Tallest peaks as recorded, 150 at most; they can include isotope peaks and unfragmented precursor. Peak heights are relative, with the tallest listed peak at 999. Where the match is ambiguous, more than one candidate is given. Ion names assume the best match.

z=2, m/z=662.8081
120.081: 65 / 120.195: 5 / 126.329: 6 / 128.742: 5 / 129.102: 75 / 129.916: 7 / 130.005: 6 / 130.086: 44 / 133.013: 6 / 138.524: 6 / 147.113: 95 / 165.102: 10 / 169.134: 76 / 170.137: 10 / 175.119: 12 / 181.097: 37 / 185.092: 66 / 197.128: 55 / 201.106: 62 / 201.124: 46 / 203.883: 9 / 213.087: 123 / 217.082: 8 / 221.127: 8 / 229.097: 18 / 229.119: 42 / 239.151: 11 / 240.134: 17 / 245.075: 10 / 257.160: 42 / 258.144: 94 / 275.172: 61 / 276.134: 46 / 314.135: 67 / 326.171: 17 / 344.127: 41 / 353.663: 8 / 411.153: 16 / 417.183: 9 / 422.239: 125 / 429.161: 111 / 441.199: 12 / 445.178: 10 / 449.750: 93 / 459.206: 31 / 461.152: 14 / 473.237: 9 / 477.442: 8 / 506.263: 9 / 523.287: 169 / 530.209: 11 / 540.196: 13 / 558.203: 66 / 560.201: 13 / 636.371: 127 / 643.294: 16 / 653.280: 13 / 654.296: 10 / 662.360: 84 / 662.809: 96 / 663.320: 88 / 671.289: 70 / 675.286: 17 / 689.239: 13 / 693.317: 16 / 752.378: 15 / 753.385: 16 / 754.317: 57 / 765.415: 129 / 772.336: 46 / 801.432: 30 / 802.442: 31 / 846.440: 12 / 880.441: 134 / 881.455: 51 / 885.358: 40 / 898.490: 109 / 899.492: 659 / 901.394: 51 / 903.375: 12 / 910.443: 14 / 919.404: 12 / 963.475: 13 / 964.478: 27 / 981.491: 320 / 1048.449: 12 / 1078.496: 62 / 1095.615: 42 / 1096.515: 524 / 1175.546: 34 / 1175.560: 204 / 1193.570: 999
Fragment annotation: y1 +K = 147.113; y2 +Q = 275.172; y3 +F = 422.239; y4 +T = 523.287; y5 +L = 636.371; y6 +E = 765.415; y7 +D = 880.441; y8 +T = 981.491; y9 +D = 1096.515; y10 +P = 1193.570; b2 +MP = 229.097; b3 +D = 344.127; b4 +T = 445.178; b5 +D = 560.201; b6 +E = 689.239; b8 +LT = 903.375; y1-H2O = 129.102; y1-NH3 = 130.086; y2-H2O = 257.160; y2-NH3 = 258.144; y4-NH3 = 506.263; y8-H2O = 963.475; y9-H2O = 1078.496; y10-H2O = 1175.560; b8-H2O = 885.358; a2 = 201.106; a4 = 417.183; parent-NH3 2+ = 654.296; parent 2+ = 662.809; PD-CO internal = 185.092; PD internal = 213.087; DT internal = 217.082; DE internal = 245.075; FQ internal = 276.134; PDT internal = 314.135; PDTD internal = 429.161; TDEL internal = 459.206; DTDE internal = 461.152; PDTDE internal = 558.203; PDTDEL internal = 671.289; Imm-F = 120.081
Top hit: MPDTDELTFQK (confidence 0.99)
Formula: C57H89N13O21S | Precursor error: -0.0 ppm | Share of listed intensity explained: 68% | Backbone bonds with an ion: 10 of 10 | Neutral mass: 1323.602 Da

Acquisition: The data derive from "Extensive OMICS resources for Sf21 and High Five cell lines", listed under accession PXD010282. Species listed for the study: Spodoptera frugiperda and Trichoplusia ni. Sample conditions: strain: High Five; material: cells; extract: tryptic peptides, high pH reversed-phase prefractionated; method: MaxQuant Andromeda peak list, HCD FTMS. Protease used: trypsin. The peak lists were processed by MaxQuant, which moves fragments of known charge to their 1+ m/z.